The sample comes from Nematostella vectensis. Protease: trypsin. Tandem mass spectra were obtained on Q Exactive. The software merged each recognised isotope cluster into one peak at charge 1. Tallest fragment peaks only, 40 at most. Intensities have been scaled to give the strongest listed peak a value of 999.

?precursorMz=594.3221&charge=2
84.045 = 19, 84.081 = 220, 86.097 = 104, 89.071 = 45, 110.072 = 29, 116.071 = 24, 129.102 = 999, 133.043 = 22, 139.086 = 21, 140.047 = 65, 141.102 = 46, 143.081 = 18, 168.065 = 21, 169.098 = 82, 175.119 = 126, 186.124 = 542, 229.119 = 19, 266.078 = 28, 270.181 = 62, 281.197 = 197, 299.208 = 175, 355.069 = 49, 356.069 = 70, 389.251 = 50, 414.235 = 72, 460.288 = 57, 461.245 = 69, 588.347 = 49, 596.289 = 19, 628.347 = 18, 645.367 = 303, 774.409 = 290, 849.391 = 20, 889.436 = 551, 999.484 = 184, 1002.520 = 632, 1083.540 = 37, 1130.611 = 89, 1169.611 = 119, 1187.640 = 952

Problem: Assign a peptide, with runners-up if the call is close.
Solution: GKLDEGQATLR (prob. 0.99)

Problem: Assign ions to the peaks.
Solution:
ion	m/z
parent	1187.640
y9	1002.520
y8	889.436
b2	186.124
y6	645.367
y7	774.409
K-17 immonium	84.081
b3-18	281.197
b3	299.208
y1	175.119
L/I immonium	86.097
y10	1130.611
b2-17	169.098
b4	414.235
y4	460.288
y3	389.251
y5	588.347
internal-LD	229.119
E-18 immonium	84.045
y6-17	628.347

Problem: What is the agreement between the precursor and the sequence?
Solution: By calculation the m/z is 594.3226, which means an error of -0.8 ppm.

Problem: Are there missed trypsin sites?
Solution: The chain stayed uncut after K2, which makes 1.

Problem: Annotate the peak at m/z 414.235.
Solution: That peak, m/z 414.235, is b4: the first 4 residues (GKLD), charge 1+.